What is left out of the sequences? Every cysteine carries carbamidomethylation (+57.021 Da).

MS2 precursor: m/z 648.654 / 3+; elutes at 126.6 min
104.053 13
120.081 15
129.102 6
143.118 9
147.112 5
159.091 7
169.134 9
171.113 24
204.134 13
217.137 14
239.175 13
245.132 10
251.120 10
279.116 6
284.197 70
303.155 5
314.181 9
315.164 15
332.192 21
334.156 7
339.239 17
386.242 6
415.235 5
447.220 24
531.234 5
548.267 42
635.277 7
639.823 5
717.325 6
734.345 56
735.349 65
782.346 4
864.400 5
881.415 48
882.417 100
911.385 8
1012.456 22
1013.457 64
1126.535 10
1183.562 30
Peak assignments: y1 (147.112), b5 (635.277), b6 (782.346), b7 (911.385), y1-H2O (129.102), imm F (120.081)
Suggested sequence: (fo)-RFSSEFELQQLEQFK (confidence 0.30)

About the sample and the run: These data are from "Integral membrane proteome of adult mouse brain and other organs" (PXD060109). The origin of the sample is Mus musculus. The protein sample was treated with trypsin for digestion.